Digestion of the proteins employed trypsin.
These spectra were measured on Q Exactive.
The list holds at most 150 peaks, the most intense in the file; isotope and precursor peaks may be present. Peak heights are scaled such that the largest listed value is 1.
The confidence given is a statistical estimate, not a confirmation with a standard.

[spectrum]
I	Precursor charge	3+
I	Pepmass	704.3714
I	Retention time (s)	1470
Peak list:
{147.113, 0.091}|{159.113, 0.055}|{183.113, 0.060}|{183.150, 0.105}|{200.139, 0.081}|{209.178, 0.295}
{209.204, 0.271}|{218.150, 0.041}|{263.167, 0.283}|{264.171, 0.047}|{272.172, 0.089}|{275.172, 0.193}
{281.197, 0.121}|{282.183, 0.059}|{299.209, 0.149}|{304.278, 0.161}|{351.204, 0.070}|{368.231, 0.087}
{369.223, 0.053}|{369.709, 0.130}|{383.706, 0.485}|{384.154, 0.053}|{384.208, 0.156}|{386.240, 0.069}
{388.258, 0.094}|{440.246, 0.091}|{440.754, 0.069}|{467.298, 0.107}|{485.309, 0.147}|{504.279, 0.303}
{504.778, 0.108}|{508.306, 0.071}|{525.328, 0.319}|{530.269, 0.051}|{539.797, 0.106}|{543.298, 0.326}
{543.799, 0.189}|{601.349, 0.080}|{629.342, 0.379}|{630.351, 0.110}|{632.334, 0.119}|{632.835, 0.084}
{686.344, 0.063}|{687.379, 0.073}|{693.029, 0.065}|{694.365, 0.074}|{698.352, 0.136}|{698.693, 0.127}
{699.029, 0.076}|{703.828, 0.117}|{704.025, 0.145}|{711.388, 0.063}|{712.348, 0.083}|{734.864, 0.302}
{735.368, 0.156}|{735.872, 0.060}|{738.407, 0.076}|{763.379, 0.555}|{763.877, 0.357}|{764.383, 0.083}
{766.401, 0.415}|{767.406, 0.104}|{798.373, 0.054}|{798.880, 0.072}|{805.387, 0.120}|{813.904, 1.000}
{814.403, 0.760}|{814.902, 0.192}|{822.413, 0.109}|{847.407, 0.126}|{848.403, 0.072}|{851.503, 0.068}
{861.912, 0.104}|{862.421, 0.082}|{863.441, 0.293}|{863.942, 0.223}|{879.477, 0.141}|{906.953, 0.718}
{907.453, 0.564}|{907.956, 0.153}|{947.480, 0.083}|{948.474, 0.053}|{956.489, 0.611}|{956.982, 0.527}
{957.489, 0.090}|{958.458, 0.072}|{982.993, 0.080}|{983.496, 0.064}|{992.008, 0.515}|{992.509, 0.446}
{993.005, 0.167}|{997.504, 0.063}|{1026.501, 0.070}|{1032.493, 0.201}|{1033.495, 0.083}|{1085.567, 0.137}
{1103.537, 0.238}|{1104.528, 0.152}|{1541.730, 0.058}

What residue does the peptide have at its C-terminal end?
Arginine, written R.

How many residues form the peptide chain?
It contains 20 residues.

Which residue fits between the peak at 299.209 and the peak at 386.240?
It works out to 87.031, which fits serine (S) (residue mass 87.032).

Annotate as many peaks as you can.
y2	272.17
y4	525.33
y4²⁺	263.17
y6	711.39
y9²⁺	543.30
y12²⁺	686.34
y13²⁺	734.86
y14²⁺	763.38
y15²⁺	813.90
y16²⁺	863.44
y17²⁺	906.95
y18²⁺	956.49
y19²⁺	992.01
b2	200.14
b3	299.21
b4	386.24
b5	485.31
y4-NH3	508.31
y6-NH3	694.37
y7-NH3	822.41
y15-NH3²⁺	805.39
y18-H2O²⁺	947.48
y19-H2O²⁺	982.99
b2-NH3	183.11
b3-H2O	281.20
b3-NH3	282.18
b4-H2O	368.23
b5-H2O	467.30
internal PNGD	384.15
y9²⁺ isotope	543.80
y13²⁺ isotope	735.37
y13²⁺ 2nd isotope	735.87
y14²⁺ isotope	763.88
y14²⁺ 2nd isotope	764.38
y15²⁺ isotope	814.40
y15²⁺ 2nd isotope	814.90
y16²⁺ isotope	863.94
y17²⁺ isotope	907.45
y17²⁺ 2nd isotope	907.96
y19-H2O²⁺ isotope	983.50
y19²⁺ isotope	992.51
y19²⁺ 2nd isotope	993.01

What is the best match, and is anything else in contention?
KAVSVTGPNGDFVQGEPRPR
Match confidence: almost certain

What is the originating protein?
Cold-shock DNA-binding domain-containing protein (TGGT1_320600, S7VSL4), residues 146 to 165.

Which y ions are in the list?
y2, y4, y6, y9, y12, y13, y14, y15, y16, y17, y18 and y19.